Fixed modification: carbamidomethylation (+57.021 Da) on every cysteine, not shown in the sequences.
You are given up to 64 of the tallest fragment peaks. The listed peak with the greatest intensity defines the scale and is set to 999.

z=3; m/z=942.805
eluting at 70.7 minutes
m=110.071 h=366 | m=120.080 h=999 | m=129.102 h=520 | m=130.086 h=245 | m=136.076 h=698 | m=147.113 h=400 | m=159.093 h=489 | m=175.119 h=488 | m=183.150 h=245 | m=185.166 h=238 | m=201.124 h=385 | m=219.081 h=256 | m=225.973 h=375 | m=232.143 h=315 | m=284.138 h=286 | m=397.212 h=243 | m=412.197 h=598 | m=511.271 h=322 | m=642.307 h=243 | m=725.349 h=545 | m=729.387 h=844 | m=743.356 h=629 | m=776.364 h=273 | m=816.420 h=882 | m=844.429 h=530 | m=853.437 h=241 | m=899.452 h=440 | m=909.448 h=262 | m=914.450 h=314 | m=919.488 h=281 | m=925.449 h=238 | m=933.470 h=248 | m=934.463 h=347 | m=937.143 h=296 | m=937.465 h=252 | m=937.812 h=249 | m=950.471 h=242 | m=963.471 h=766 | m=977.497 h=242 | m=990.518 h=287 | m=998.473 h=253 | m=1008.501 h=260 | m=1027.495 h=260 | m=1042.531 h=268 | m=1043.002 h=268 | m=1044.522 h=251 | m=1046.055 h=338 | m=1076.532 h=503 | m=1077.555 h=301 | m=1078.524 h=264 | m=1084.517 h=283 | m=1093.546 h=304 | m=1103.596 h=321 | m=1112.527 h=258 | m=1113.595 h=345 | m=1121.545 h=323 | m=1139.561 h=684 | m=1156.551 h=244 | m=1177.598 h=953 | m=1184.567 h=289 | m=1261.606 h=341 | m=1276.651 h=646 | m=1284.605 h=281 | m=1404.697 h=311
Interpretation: IVGGDEATPGEIPWQVTLM(ox)SPSEALGR 0.90
Elemental formula: C123H196N32O42S
Theoretical neutral mass: 2825.3906 Da
Share of listed intensity explained: 49%
Backbone bonds with an ion: 12 of 26
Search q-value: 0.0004
Precursor neutral mass: 2825.393 Da
Stretches of unproven order: I1-A7, P9-I12, P13-W14, P21-L25
Peak annotations:
m/z 175.119: y1
m/z 232.143: y2
m/z 729.387: y7
m/z 816.420: y8
m/z 963.471: y9
m/z 1076.532: y10
m/z 1177.598: y11
m/z 1276.651: y12
m/z 1404.697: y13
m/z 844.429: y15++
m/z 1042.531: y19++
m/z 642.307: b7
m/z 743.356: b8
m/z 1139.561: b12
m/z 1113.595: y11-CH4SO
m/z 1084.517: y20-NH3++
m/z 1184.567: y22-NH3++
m/z 725.349: b8-H2O
m/z 1121.545: b12-H2O
m/z 185.166: a2
m/z 937.143: precursor-NH3+++
m/z 201.124: int(VT)
m/z 284.138: int(PW)
m/z 412.197: int(PWQ)
m/z 159.093: W immonium

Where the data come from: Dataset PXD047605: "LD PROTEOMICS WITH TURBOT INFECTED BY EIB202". Sample from Scophthalmus maximus. Experimental condition: material: liver lipid droplets; time: 48 hours post-injection; treatment: PBS injection (control). The proteins were cleaved with trypsin. Measured on Q Exactive HF (HCD).